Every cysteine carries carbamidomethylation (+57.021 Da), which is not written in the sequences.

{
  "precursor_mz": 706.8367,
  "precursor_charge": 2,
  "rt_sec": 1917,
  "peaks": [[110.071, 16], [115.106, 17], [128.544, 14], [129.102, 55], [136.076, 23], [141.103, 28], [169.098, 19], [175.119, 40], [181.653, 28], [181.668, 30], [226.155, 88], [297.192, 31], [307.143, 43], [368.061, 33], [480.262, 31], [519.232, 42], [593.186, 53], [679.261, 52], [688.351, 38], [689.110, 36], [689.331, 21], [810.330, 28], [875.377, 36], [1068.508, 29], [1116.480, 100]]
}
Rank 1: APKPGSPVCPDCK
Reliability: 0.99
Mods: only the fixed ones; Elemental formula: C59H97N17O19S2; Calculated mass: 1411.6588 Da; Precursor mass error: +0.0 ppm; Intensity explained: 44%; Cleavages seen: 6 of 12; Measured neutral mass: 1411.659 Da; Order not fixed by the main ion series: A1-P2, P4-S6, P7-V8, P10-D11, C12-K13
Assigned peaks: y1-H2O at 129.102 | a2 at 141.103 | b2 at 169.098 | b3 at 297.192 | y2 at 307.143 | y4 at 519.232 | y5 at 679.261 | y7 at 875.377 | y10 at 1116.480

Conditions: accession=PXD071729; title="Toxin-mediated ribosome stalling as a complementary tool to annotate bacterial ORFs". Organism(s): Mycobacterium tuberculosis H37Rv. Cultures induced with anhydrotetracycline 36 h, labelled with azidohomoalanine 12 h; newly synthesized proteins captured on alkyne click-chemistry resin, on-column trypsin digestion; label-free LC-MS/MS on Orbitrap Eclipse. Digestion protease: trypsin. The mass spectrometer was Orbitrap Eclipse.